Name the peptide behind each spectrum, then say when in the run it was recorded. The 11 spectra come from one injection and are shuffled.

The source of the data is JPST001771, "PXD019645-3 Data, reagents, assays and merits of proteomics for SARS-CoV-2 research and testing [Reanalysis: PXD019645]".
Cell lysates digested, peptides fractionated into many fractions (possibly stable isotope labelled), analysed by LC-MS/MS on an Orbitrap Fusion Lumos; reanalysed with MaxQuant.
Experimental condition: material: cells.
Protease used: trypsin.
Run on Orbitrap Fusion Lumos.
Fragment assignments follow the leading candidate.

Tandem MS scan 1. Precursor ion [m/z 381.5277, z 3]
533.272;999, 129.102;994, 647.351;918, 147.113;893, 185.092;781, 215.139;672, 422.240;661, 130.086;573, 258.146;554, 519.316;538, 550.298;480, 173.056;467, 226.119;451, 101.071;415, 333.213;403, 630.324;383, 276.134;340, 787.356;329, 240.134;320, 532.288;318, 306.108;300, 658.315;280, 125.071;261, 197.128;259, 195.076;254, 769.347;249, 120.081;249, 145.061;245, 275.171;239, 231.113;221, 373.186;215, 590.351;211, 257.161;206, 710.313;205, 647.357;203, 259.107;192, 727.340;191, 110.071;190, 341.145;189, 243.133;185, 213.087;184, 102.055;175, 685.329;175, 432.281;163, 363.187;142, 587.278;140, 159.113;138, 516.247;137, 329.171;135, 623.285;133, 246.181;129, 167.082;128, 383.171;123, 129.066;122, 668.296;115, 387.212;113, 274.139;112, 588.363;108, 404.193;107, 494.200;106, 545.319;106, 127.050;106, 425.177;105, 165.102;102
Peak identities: y1 +K (147.11); y3 +SE (363.19); y5 +SH (587.28); y6 +A (658.32); y7 +E (787.36); b2 +LE (243.13); y1-H2O (129.10); y1-NH3 (130.09); y2-H2O (258.15); y7-H2O (769.35); a2 (215.14); int. EASH (425.18); immonium E (102.06); immonium H (110.07)
Best match: LEIEASHSEK (very high, 99%)
Eluted at 3.7 min

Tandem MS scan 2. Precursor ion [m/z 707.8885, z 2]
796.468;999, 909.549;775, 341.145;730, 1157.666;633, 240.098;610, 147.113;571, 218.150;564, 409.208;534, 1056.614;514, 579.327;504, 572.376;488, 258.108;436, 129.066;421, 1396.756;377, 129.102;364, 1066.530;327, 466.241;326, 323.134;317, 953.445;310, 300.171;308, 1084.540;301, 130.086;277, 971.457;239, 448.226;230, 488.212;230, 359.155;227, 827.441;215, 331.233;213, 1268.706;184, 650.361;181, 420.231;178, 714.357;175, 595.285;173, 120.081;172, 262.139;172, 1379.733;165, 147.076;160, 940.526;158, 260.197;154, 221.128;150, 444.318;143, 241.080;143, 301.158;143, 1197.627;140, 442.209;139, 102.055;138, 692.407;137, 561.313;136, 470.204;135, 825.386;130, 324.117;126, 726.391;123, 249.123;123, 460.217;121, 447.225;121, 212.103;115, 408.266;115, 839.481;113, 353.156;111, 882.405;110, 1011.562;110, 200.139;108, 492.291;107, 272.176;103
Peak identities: y1 +K (147.11); y2 +A (218.15); y3 +L (331.23); y4 +L (444.32); y6 +GA (572.38); y8 +SH (796.47); y9 +L (909.55); y10 +F (1056.61); y11 +T (1157.67); b2 +EQ (258.11); b3 +T (359.16); b9 (971.46); b10 +L (1084.54); b11 +L (1197.63); y1-H2O (129.10); y1-NH3 (130.09); y2-H2O (200.14); y7-NH3 (692.41); y12-NH3 (1268.71); b2-H2O (240.10); b2-NH3 (241.08); b3-H2O (341.15); b4-H2O (488.21); b7-H2O (825.39); b8-H2O (882.41); b9-H2O (953.45); b10-H2O (1066.53); a1 (102.06); int. GA (129.07); int. TF-CO (221.13); int. TF (249.12); int. SHGA (353.16); immonium F (120.08)
Best match: EQTFLSHGALLAK (very high, 99%)
Eluted at 8.7 min

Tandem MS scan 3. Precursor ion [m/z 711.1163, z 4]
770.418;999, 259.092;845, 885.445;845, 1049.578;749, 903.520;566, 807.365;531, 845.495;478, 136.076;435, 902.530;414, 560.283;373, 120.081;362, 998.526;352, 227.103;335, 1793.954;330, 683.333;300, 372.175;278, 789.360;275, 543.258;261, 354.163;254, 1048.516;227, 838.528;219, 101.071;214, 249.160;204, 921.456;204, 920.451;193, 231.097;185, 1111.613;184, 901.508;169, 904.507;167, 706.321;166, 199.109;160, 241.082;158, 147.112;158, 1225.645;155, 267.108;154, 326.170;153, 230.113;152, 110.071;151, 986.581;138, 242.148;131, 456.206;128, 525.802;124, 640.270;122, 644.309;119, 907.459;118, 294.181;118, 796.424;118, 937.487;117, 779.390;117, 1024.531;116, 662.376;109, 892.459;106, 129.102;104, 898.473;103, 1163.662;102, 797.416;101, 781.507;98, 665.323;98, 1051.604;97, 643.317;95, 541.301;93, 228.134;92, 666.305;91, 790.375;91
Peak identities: y1 +K (147.11); y2 +F (294.18); y4 +HE (560.28); y6 +PI (770.42); y7 +D (885.45); y8 +I (998.53); y9 +L (1111.61); y10 +N (1225.65); y16 (1793.95); b4 (543.26); b5 +Y (706.32); b6 +T (807.37); b7 +L (920.45); b8 +Q (1048.52); y1-H2O (129.10); b6-H2O (789.36); a2 (249.16); a7 (892.46); int. PE-CO (199.11); int. PE (227.10); int. LN (228.13); int. TGA (230.11); int. ET (231.10); int. LQ (242.15); int. EH (267.11); int. IDP (326.17); int. QPET (456.21); immonium Q (101.07); immonium H (110.07); immonium F (120.08); immonium Y (136.08); b7 13C (921.46)
Best match: YIEHYTLQPETGALNLIDPIHEFK (very high, 99%)
Eluted at 13.9 min

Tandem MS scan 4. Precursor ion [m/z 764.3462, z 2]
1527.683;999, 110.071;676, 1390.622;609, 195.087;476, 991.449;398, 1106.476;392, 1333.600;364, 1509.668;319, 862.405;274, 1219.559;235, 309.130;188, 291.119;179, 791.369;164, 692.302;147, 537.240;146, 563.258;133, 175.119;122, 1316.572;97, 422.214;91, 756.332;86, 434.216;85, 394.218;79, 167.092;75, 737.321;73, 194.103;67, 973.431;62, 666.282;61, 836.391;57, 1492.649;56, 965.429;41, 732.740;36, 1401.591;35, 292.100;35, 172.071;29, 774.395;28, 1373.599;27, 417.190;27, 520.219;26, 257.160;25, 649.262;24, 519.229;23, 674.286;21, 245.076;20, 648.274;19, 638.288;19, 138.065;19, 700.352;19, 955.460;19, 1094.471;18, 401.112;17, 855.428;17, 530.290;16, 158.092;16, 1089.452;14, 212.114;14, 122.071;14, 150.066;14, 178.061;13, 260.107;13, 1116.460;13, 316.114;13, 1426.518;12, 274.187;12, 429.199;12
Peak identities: y1 +R (175.12); y2 +V (274.19); y3 +C(+57.02) (434.22); y4 +E (563.26); y5 +E (692.30); y6 +V (791.37); y7 +A (862.41); y8 +E (991.45); y9 +D (1106.48); y10 +L (1219.56); y11 +N (1333.60); y12 +G (1390.62); b2 +HG (195.09); b3 +N (309.13); b4 +L (422.21); b5 +D (537.24); b6 +E (666.28); b7 +A (737.32); b8 +V (836.39); b9 +E (965.43); b10 +E (1094.47); y1-NH3 (158.09); y2-NH3 (257.16); y3-NH3 (417.19); y5-H2O (674.29); y8-H2O (973.43); y9-NH3 (1089.45); y11-NH3 (1316.57); y12-NH3 (1373.60); b3-H2O (291.12); b3-NH3 (292.10); b5-H2O (519.23); b5-NH3 (520.22); b6-H2O (648.27); b6-NH3 (649.26); a2 (167.09); a4 (394.22); a6 (638.29); prec (1527.68); int. GN (172.07); int. DE (245.08); int. C(+57.02)V (260.11); int. DEA (316.11); int. LDEA (429.20); immonium H (110.07)
Best match: HGNLDEAVEEC(+57.02)VR (very high, 99%)
Eluted at 6.6 min

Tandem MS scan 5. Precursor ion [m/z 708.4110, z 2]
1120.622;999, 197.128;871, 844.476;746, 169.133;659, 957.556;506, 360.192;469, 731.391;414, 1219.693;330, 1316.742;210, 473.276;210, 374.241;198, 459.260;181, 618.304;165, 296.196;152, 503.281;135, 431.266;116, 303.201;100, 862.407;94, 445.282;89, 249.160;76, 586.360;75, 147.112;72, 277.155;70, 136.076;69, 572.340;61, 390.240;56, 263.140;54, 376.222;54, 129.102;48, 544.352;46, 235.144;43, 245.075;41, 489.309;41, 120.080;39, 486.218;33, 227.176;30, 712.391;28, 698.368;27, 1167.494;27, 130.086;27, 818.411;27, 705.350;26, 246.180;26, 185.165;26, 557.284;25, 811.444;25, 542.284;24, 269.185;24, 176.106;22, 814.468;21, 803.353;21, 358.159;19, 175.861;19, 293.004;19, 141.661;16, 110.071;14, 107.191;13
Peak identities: y1 +K (147.11); y2 +V (246.18); y3 +G (303.20); y4 +A (374.24); y5 +E (503.28); y6 +D (618.30); y7 +L (731.39); y8 +I (844.48); y9 +I (957.56); y10 +Y (1120.62); y11 +V (1219.69); y12 +P (1316.74); b2 +VP (197.13); b3 +V (296.20); b4 +Y (459.26); b5 +I (572.34); y1-H2O (129.10); y1-NH3 (130.09); a2 (169.13); a4 (431.27); a5 (544.35); int. II (227.18); int. VY-CO (235.14); int. DE (245.08); int. YI-CO (249.16); int. VY (263.14); int. YI (277.16); int. LDE (358.16); int. PVY (360.19); int. VYI (376.22); int. YII (390.24); int. PVYI (473.28); int. VYII (489.31); int. PVYII (586.36); immonium Y (136.08)
Best match: VPVYIILDEAGVK (very high, 99%)
Eluted at 14.0 min

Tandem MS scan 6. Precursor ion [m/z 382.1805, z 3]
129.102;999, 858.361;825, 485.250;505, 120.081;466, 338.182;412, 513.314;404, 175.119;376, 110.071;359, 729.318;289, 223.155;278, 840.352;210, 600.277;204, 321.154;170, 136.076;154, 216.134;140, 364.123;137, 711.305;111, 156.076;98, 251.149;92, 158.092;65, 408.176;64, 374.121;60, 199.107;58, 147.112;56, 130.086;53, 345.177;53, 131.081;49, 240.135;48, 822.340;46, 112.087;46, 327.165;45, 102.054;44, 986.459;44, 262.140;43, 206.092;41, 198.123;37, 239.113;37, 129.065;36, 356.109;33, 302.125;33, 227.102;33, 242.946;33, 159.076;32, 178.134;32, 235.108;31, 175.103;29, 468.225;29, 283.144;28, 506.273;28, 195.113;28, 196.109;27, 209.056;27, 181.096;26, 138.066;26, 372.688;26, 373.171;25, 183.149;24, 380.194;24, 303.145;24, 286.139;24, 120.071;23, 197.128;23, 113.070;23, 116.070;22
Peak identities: y1 +R (175.12); y2 +Y (338.18); y3 +F (485.25); y4 +D (600.28); y5 +E (729.32); y6 +E (858.36); y7 +K (986.46); b2 +AS (159.08); y1-NH3 (158.09); y2-NH3 (321.15); y3-NH3 (468.23); y5-H2O (711.31); y6-H2O (840.35); a2 (131.08); int. SK-H2O (198.12); int. SK (216.13); int. SKE-H2O (327.17); int. SKE (345.18); int. EED-H2O (356.11); int. EED (374.12); immonium E (102.05); immonium R-NH3 (112.09); immonium F (120.08); immonium Y (136.08)
Best match: ASKEEDFYR (very high, 99%)
Eluted at 3.9 min

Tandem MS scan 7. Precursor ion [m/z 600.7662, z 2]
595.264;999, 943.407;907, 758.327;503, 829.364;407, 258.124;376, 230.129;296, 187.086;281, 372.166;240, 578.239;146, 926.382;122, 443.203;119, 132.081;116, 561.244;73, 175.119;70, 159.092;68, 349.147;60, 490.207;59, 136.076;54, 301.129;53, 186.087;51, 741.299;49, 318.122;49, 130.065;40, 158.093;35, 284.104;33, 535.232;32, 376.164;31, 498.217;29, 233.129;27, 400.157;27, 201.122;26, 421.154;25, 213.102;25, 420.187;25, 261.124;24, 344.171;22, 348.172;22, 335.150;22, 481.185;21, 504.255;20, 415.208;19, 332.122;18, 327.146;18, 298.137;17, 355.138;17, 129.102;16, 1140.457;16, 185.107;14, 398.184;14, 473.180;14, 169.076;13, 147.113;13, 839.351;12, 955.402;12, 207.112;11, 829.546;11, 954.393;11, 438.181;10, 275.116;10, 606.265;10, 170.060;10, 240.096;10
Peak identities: y1 +R (175.12); y2 +C(+57.02) (335.15); y3 +Y (498.22); y4 +P (595.26); y4(2+) (298.14); y5 +Y (758.33); y6 +A (829.36); y7 +N (943.41); b2 +AW (258.12); b3 +N (372.17); b4 +A (443.20); b5 +Y (606.27); y1-NH3 (158.09); y2-NH3 (318.12); y3-NH3 (481.19); y4-NH3 (578.24); y5-NH3 (741.30); y7-NH3 (926.38); b3-NH3 (355.14); a2 (230.13); a3 (344.17); a4 (415.21); int. NA (186.09); int. YP-CO (233.13); int. YP (261.12); int. WN (301.13); int. NAY (349.15); int. PYC(+57.02) (421.15); int. WNAY (535.23); immonium Y (136.08); immonium W (159.09)
Best match: AWNAYPYC(+57.02)R (very high, 99%)
Eluted at 8.0 min

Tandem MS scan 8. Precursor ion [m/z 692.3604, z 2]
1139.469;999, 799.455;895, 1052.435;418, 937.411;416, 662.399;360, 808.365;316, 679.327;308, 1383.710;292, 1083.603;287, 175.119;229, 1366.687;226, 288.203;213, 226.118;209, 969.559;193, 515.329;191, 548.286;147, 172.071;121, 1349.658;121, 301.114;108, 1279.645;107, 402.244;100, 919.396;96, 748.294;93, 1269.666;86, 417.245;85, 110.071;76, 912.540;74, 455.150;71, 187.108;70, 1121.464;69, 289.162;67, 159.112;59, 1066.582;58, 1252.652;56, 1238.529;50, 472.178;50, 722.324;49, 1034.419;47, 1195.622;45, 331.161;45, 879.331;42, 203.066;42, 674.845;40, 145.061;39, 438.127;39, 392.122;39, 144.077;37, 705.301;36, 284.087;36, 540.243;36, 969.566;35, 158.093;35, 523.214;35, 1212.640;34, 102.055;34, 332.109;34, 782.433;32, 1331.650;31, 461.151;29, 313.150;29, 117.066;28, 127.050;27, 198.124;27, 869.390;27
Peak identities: y1 +R (175.12); y2 +N (289.16); y3 +L (402.24); y4 +L (515.33); y5 +F (662.40); y6 +H (799.46); y7 +I (912.54); y8 +G (969.57); y9 +N (1083.60); y10 +E (1212.64); y11 +G (1269.67); b2 +NG (172.07); b3 +E (301.11); b5 +NG (472.18); b7 +IH (722.32); b8 +F (869.39); b10(2+) +LL (548.29); y1-NH3 (158.09); y6-NH3 (782.43); y9-NH3 (1066.58); y10-NH3 (1195.62); y11-NH3 (1252.65); b3-NH3 (284.09); b5-NH3 (455.15); b7-NH3 (705.30); a2 (144.08); prec (1383.71); immonium E (102.06); immonium H (110.07)
Best match: NGENGIHFLLNR (very high, 99%)
Another precursor seems to contribute: GSVSDEEMMELR [z=2] - b2 (145.06); y2 (288.20); b4 (331.16); y3 (417.25); y5 (679.33); y6 (808.37); y7 (937.41); y8 (1052.44); y9 (1139.47)
Eluted at 9.3 min

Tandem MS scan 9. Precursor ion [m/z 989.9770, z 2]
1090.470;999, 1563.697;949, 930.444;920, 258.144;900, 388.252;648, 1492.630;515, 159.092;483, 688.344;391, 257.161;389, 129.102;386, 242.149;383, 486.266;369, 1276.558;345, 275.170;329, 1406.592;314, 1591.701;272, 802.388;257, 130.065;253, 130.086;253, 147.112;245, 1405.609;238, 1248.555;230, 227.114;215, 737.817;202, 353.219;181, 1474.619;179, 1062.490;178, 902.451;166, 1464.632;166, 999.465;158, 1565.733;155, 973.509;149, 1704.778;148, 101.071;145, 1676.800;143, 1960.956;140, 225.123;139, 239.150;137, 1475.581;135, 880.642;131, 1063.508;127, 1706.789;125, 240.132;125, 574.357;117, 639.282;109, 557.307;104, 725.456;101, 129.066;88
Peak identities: y1 +K (147.11); y2 +Q (275.17); y3 +L (388.25); y5 +SV (574.36); b4 (486.27); b5 +A (557.31); b6 +M (688.34); b7 +N (802.39); b8 +Q (930.44); b9 +C(+57.02) (1090.47); b10 +W (1276.56); b11 +E (1405.61); b12 +S (1492.63); b13 +V (1591.70); b14 +L (1704.78); y1-H2O (129.10); y1-NH3 (130.09); y2-H2O (257.16); y2-NH3 (258.14); b2-NH3 (227.11); b12-H2O (1474.62); b12-NH3 (1475.58); b12-H2O(2+) (737.82); a8 (902.45); a10 (1248.56); a12 (1464.63); a13 (1563.70); int. LQ (242.15); immonium Q (101.07); immonium W (159.09)
Best match: SRLEAMNQC(+57.02)WESVLQK (very high, 99%)
Eluted at 10.7 min

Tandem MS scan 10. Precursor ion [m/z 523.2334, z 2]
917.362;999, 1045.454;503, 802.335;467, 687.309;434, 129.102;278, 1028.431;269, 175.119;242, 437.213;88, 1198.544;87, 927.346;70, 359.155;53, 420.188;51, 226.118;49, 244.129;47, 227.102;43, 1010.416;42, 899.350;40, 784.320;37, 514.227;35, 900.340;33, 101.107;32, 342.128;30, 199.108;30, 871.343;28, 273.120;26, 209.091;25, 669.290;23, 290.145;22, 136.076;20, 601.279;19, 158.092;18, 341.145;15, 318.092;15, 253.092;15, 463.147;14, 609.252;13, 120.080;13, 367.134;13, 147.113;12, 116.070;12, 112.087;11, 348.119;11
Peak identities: y1 +R (175.12); y2 +D (290.15); y3 +F (437.21); y5 +SY (687.31); y6 +D (802.34); y7 +D (917.36); b2 +KD (244.13); b3 +D (359.16); b5 +SY (609.25); b7 +FD (871.34); y1-NH3 (158.09); y2-NH3 (273.12); y3-NH3 (420.19); y6-H2O (784.32); y7-H2O (899.35); y7-NH3 (900.34); b2-H2O (226.12); b2-NH3 (227.10); b3-H2O (341.15); b3-NH3 (342.13); a1 (101.11); prec-H2O(2+) (514.23); prec (1045.45); int. DDS (318.09); immonium R-NH3 (112.09); immonium F (120.08); immonium Y (136.08)
Best match: KDDSYFDR (very high, 99%)
Eluted at 4.4 min

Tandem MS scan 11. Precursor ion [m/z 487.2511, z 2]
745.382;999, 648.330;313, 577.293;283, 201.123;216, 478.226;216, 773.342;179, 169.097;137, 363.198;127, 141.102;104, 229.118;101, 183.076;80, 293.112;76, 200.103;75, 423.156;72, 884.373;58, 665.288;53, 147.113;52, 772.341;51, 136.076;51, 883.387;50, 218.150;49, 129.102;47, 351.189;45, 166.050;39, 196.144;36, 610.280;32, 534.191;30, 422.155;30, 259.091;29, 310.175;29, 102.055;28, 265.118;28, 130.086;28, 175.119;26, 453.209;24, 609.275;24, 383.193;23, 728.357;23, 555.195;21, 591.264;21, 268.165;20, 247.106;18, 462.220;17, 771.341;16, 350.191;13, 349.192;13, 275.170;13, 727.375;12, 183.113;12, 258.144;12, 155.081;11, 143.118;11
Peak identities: y1 +R (175.12); y3 +TS (363.20); y4 +D (478.23); y5 +V (577.29); y6 +A (648.33); y7 +P (745.38); b2 +VE (229.12); y7-H2O (727.38); y7-NH3 (728.36); a2 (201.12); int. PA-CO (141.10); int. PA (169.10); int. PAV (268.17); int. PAVD (383.19); immonium E (102.06)
Best match: VEPAVDTSR (very high, 99%)
Eluted at 4.2 min